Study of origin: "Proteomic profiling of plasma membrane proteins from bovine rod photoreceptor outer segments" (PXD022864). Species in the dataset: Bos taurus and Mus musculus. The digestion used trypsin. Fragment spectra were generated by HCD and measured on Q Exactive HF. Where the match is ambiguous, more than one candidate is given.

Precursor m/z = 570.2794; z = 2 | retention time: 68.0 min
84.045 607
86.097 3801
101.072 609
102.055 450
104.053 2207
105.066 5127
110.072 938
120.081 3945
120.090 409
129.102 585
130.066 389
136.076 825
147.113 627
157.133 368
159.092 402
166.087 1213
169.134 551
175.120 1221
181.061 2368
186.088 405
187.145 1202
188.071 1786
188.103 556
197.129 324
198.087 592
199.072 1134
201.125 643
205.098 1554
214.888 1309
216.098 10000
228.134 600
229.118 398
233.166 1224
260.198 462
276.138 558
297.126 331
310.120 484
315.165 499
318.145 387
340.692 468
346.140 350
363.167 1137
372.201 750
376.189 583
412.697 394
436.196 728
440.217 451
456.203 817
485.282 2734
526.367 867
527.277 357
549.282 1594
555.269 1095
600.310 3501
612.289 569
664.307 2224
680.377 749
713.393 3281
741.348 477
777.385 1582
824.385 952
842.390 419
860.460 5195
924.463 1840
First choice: SQFLDLNM(+15.99)R
Match confidence: very strong, 99%
Modified residues: oxidation on M8
Calculated mass: 1138.5441 Da
Mass error: +0.1 ppm
Explained intensity: 60%
Backbone bonds with an ion: 6 of 8
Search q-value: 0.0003
Observed mass: 1138.544 Da
Residues whose order the peaks leave open: S1-Q2, N7-M8
Fragment annotation: 175.120 = y1, 436.196 = y3, 549.282 = y4, 664.307 = y5, 777.385 = y6, 924.463 = y7, 216.098 = b2, 363.167 = b3, 372.201 = y3-CH4SO, 485.282 = y4-CH4SO, 600.310 = y5-CH4SO, 713.393 = y6-CH4SO, 860.460 = y7-CH4SO, 198.087 = b2-H2O, 199.072 = b2-NH3, 346.140 = b3-NH3, 188.103 = a2, 376.189 = int FLD, 84.045 = imm Q-NH3, 86.097 = imm L/I, 101.072 = imm Q, 104.053 = imm M, 120.081 = imm F